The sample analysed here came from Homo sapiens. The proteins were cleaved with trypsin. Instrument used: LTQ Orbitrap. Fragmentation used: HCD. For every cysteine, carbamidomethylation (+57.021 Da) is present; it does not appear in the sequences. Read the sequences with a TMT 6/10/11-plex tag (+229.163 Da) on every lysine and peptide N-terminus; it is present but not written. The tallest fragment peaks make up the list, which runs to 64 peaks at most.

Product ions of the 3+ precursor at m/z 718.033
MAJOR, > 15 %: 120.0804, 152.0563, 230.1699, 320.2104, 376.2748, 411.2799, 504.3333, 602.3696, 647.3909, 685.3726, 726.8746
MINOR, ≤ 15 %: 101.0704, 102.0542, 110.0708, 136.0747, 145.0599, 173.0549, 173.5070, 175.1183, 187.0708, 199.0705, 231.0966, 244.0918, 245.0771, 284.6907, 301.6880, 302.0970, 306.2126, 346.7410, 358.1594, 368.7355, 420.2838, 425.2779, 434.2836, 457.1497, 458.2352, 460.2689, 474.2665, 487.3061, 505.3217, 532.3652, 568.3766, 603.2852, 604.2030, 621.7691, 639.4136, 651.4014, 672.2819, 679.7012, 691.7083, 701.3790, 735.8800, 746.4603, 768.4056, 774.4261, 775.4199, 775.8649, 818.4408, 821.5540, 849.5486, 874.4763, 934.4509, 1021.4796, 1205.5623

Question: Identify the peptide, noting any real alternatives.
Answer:
1. RLS(+79.97)APLPSSCGDPEK | very strong

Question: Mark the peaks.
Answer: 102.0542 imm. E | 145.0599 internal GD-CO | 173.0549 internal GD | 230.1699 cleaved tag | 284.6907 b3-H3PO4^2 | 301.6880 y3^2 | 320.2104 b4-H3PO4^2 | 368.7355 b5-H3PO4^2 | 376.2748 y1 | 425.2779 b6-H3PO4^2 | 474.2665 b6^2 | 487.3061 y2-H2O | 505.3217 y2 | 568.3766 b3-H3PO4 | 602.3696 y3 | 603.2852 y9^2 | 604.2030 internal PSSCGD | 639.4136 b4-H3PO4 | 685.3726 precursor-H3PO4^3 | 726.8746 b12-H3PO4^2 | 775.8649 b12^2 | 849.5486 b6-H3PO4 | 934.4509 y6 | 1021.4796 y7 | 1205.5623 y9

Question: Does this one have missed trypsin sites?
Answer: Number missed: 1, directly after R1.